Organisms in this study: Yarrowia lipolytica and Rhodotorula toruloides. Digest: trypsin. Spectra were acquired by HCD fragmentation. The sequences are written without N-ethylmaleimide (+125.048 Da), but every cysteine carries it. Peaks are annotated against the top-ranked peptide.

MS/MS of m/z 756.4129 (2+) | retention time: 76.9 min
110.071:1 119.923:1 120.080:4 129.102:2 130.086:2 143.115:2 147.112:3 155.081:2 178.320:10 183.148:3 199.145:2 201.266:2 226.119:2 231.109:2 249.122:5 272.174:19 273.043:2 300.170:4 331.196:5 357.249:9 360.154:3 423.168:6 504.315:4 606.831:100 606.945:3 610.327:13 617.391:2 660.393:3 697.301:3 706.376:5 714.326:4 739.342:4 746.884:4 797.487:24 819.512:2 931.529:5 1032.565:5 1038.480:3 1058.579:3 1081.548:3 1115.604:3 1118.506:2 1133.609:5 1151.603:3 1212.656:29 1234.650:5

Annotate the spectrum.
147.112  y1
660.393  y6
1058.579  y10
1115.604  y11
1212.656  y12
606.831  y12²⁺
300.170  b2
1038.480  b10
1151.603  b11
129.102  y1-H2O
130.086  y1-NH3
272.174  a2
155.081  internal-PG
226.119  internal-PGA

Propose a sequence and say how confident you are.
WIPGANNVADILTK [99%]